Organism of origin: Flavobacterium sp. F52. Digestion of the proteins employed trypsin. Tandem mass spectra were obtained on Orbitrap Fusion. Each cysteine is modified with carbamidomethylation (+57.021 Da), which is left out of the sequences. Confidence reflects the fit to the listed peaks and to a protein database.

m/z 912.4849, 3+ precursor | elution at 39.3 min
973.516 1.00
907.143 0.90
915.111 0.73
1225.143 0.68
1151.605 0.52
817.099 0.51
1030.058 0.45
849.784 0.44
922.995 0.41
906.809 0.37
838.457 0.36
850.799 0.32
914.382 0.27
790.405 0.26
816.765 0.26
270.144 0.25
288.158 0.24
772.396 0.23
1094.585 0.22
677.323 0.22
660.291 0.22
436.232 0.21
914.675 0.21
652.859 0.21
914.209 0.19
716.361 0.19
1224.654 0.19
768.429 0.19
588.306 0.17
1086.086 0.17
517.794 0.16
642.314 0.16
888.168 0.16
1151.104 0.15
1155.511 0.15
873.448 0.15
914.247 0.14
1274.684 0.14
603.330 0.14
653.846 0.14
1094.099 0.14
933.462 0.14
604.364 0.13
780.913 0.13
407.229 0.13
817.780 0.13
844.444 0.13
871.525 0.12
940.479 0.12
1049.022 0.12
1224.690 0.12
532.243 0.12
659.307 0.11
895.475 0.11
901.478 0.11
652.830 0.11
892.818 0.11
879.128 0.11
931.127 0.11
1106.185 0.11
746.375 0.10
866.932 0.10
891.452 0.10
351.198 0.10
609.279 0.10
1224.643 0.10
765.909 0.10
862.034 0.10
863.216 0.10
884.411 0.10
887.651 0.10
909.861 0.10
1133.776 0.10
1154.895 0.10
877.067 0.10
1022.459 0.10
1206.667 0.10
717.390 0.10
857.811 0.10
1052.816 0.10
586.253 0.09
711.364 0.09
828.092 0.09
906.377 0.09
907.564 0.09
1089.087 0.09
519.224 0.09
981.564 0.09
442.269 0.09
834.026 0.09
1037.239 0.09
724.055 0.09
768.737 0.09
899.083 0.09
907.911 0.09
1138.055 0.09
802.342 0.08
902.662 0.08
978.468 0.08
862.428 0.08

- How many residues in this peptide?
  Peptide length = 25 residues.

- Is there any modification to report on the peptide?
  No reportable modification.

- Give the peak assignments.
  {"604.364": "y5", "871.525": "y8 +PGI", "517.794": "y9++ +Y", "603.330": "y11++ +GN", "652.859": "y12++ +V", "780.913": "y14++ +QQ", "922.995": "y17++ +GLN", "973.516": "y18++ +T", "1030.058": "y19++ +L", "1094.099": "y20++ +Q", "1151.104": "y21++ +N", "1224.643": "y22++ +F", "816.765": "y22+++", "849.784": "y23+++ +V", "288.158": "b3 +TSV", "677.323": "b6 +FNQ", "790.405": "b7 +L", "891.452": "b8 +T", "270.144": "b3-H2O", "532.243": "b5-NH3", "659.307": "b6-H2O", "660.291": "b6-NH3", "772.396": "b7-H2O", "873.448": "b8-H2O", "906.809": "prec-NH3+++", "817.099": "y22+++ isotope", "907.143": "prec-NH3+++ isotope"}

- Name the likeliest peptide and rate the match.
  - TSVFNQLTGLNQQVGNYPGITVEKK (99%)